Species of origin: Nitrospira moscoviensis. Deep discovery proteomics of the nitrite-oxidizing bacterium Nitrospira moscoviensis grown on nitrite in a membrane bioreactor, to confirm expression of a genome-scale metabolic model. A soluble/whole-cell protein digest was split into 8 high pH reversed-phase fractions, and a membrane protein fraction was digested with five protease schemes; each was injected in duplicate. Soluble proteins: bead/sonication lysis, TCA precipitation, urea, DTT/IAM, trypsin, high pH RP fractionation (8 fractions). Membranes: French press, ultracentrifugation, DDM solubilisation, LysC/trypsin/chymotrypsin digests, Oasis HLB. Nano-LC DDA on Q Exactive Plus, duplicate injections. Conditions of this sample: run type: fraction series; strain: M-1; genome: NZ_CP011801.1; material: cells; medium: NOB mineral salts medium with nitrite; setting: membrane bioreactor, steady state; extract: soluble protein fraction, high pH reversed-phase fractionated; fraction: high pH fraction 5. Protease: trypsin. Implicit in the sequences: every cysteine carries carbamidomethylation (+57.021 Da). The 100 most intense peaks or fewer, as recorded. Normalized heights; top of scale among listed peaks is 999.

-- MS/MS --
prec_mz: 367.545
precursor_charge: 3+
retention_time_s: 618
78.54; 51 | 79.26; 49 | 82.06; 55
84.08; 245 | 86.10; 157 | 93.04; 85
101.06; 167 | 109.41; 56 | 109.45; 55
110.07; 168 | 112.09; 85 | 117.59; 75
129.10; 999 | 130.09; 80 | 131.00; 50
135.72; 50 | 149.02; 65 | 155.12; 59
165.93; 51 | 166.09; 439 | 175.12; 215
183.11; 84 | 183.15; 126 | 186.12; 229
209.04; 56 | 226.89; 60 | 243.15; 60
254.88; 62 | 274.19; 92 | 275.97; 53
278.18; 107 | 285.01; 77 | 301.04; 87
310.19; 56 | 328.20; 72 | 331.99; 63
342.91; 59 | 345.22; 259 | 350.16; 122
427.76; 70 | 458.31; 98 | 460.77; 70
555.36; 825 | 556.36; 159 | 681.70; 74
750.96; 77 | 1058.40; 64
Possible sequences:
* VM[Oxidation]GGGKPIAVR	0.99
Modifications: oxidation on M2
Cleavages seen: 6 of 10
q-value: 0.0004
Organism: Nitrospira moscoviensis
Neutral mass: 1099.613 Da
Order not fixed by the main ion series: V1-M2, G3-K6
Peak labels:
- 555.36: y5
- 345.22: y3
- 84.08: immonium K-NH3
- 175.12: y1
- 556.36: y5+i
- 86.10: immonium L/I
- 278.18: y5(2+)
- 458.31: y4
- 274.19: y2
- 112.09: immonium R-NH3
- 183.11: b2-CH4SO
- 328.20: y3-NH3
- 427.76: y9(2+)
- 243.15: GGK internal